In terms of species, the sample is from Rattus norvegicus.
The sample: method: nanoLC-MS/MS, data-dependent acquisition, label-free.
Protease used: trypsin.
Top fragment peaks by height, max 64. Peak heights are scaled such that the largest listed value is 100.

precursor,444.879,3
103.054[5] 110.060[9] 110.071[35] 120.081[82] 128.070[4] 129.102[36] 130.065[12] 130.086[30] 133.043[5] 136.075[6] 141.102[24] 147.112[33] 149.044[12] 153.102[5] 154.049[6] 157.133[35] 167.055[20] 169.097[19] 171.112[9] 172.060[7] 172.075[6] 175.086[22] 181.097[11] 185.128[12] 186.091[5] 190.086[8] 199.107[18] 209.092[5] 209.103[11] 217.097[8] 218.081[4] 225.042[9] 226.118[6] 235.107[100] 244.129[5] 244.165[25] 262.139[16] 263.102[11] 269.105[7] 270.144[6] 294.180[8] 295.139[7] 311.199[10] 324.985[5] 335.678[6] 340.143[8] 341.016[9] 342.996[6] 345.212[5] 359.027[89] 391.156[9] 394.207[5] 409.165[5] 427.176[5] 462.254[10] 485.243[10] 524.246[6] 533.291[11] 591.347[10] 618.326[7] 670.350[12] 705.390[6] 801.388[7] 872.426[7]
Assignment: DFTPAMHASLDK
Confidence in the match: secure
Other candidates: none
PTMs: none
Formula: C58H89N15O19S
Share of listed intensity explained: 45%
Backbone bonds with an ion: 9 of 11
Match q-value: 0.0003
Termini: one end was not made by the enzyme
Peak identities: 147.11 (y(1)); 262.14 (y(2)); 462.25 (y(4)); 533.29 (y(5)); 670.35 (y(6)); 335.68 (y(6)++); 801.39 (y(7)); 872.43 (y(8)); 485.24 (y(9)++); 263.10 (b(2)); 129.10 (y(1)-H2O); 130.09 (y(1)-NH3); 244.13 (y(2)-H2O); 235.11 (a(2)); 270.14 (internal TPA); 340.14 (internal AMH); 427.18 (internal MHAS); 110.07 (Imm-H); 120.08 (Imm-F)